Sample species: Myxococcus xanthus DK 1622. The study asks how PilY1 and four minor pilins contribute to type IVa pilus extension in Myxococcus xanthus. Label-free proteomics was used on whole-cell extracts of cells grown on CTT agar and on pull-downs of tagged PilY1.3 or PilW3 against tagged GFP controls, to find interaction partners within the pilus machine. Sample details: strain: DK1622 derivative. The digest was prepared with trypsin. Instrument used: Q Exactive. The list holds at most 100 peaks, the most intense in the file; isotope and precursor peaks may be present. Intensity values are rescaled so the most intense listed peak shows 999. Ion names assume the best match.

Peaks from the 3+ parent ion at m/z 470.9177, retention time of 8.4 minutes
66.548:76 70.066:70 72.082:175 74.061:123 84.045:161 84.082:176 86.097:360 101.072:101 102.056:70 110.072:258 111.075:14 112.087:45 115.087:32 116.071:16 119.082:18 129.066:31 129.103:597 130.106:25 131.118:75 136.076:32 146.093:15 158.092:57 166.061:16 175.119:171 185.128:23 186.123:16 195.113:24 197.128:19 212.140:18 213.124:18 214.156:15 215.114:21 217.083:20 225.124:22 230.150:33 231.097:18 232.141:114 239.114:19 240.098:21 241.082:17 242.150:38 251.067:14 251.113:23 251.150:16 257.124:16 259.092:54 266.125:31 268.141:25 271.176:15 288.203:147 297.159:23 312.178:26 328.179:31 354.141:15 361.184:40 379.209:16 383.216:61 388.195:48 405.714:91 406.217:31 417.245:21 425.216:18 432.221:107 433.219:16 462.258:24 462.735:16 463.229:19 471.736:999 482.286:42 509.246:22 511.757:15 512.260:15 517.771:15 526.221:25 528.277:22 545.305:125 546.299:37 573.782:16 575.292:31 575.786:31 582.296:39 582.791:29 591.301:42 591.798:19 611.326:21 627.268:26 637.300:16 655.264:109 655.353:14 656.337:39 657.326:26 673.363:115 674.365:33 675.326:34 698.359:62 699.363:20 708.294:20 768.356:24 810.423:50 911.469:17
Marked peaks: y1 175.119 | y2 232.141 | y3 361.184 | y4 432.221 | y5 545.305 | y6 673.363 | y7 810.423 | y7++ 405.714 | y8++ 462.258 | y10++ 591.301 | y11++ 655.353 | b2 230.150 | y1-NH3 158.092 | y2-NH3 215.114 | y5-NH3 528.277 | y6-NH3 656.337 | y6-H2O++ 328.179 | y9-H2O++ 517.771 | y10-H2O++ 582.296 | b2-H2O 212.140 | b2-NH3 213.124 | a1 74.061 | int IHQ 379.209 | immonium E-H2O 84.045 | immonium K-NH3 84.082 | immonium L/I 86.097 | immonium Q 101.072 | immonium E 102.056 | immonium H 110.072 | immonium R-NH3 112.087 | immonium H iso1 111.075 | y7++ iso1 406.217 | y10++ iso1 591.798 | y6 iso1 674.365
What it could be:
1) TKEEIHQLAEGR, 99%
Molecular formula: C59H99N19O21; Precursor error: +3.5 ppm; Explained intensity: 41%; Backbone bonds with an ion: 10 of 11; Measured neutral mass: 1409.731 Da; Order not fixed by the main ion series: none